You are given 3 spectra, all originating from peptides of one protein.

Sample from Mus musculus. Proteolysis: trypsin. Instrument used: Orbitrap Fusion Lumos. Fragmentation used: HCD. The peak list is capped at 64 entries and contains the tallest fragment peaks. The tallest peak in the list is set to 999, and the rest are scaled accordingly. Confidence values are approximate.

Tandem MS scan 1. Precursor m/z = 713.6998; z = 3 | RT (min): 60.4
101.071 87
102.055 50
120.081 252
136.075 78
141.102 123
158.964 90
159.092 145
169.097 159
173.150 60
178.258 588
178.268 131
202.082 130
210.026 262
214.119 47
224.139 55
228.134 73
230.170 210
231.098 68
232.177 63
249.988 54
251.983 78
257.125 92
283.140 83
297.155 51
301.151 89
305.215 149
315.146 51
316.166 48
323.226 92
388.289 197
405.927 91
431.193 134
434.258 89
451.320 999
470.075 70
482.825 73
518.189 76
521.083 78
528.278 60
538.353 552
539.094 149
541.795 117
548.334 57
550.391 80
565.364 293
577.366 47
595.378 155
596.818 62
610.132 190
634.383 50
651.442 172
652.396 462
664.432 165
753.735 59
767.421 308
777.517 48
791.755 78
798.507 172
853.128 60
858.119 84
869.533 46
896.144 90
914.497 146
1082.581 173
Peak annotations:
451.320  y1 +K(tmtpro)
538.353  y2 +S
595.378  y3 +G
652.396  y4 +G
767.421  y5 +D
914.497  y6 +F
1082.581  y8 +PA
541.795  y8++
202.082  b2 +NS
301.151  b3 +V
528.278  b5 +NL
577.366  y3-H2O
634.383  y4-H2O
596.818  y9-H2O++
283.140  b3-H2O
141.102  int. PA-CO
169.097  int. PA
214.119  int. VN
228.134  int. NL
257.125  int. QQ
297.155  int. QPA
315.146  int. WQ
316.166  int. PAF
431.193  int. PAFD
101.071  immonium Q
120.081  immonium F
159.092  immonium W
305.215  tag ion
Peptide call: NSVNLSWQQPAFDGGSK(tmtpro), 0.99

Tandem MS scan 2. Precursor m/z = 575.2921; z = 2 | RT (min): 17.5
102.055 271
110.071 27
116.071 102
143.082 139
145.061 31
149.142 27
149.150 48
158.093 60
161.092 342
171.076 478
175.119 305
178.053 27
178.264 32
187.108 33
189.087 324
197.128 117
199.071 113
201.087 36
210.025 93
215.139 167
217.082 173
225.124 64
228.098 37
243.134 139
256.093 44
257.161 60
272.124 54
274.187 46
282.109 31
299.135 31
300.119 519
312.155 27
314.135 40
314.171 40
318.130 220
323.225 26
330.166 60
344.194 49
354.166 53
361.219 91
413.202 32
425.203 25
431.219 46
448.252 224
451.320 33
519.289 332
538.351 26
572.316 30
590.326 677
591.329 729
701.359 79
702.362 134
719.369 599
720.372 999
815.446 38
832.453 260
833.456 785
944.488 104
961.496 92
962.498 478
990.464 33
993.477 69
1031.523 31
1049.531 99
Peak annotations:
175.119  y1 +R
274.187  y2 +V
361.219  y3 +S
448.252  y4 +S
519.289  y5 +A
590.326  y6 +A
719.369  y7 +E
832.453  y8 +L
961.496  y9 +E
189.087  b2 +TS
318.130  b3 +E
431.219  b4 +L
158.093  y1-NH3
257.161  y2-NH3
344.194  y3-NH3
572.316  y6-H2O
701.359  y7-H2O
171.076  b2-H2O
300.119  b3-H2O
413.202  b4-H2O
161.092  a2
143.082  int. AA
187.108  int. SV
199.071  int. SE-H2O
201.087  int. EA
215.139  int. EL-CO
217.082  int. SE
225.124  int. EL-H2O
243.134  int. EL
272.124  int. EAA
312.155  int. SEL-H2O
314.171  int. LEA
330.166  int. SEL
102.055  immonium E
Peptide call: TSELEAASSVR, 0.99

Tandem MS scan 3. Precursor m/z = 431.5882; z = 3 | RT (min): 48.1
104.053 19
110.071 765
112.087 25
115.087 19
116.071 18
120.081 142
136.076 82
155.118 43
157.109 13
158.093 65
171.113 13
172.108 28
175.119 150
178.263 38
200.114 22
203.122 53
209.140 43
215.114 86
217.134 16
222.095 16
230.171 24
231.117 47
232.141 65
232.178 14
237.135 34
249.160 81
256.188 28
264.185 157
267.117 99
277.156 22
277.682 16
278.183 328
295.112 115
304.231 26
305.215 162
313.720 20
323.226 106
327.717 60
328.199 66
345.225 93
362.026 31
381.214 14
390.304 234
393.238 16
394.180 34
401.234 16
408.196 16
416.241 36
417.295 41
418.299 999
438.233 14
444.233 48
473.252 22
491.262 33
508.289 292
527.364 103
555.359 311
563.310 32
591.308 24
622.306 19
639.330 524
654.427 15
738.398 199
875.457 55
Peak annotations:
175.119  y1 +R
232.141  y2 +G
345.225  y3 +I
508.289  y4 +Y
639.330  y5 +M
738.398  y6 +V
875.457  y7 +H
438.233  y7++
418.299  b1 +(tmtpro)-L
555.359  b2 +H
278.183  b2++
654.427  b3 +V
327.717  b3++
393.238  b4++ +M
157.109  y1-H2O
158.093  y1-NH3
215.114  y2-NH3
328.199  y3-NH3
491.262  y4-NH3
622.306  y5-NH3
390.304  a1
527.364  a2
171.113  int. IG
203.122  int. VM-CO
209.140  int. HV-CO
231.117  int. VM
237.135  int. HV
249.160  int. YI-CO
267.117  int. MY-CO
277.156  int. YI
295.112  int. MY
394.180  int. VMY
408.196  int. MYI
104.053  immonium M
110.071  immonium H
112.087  immonium R-NH3
136.076  immonium Y
305.215  tag ion
Peptide call: (tmtpro)-LHVMYIGR, 0.99

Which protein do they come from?
Titin (Ttn, A2ASS6).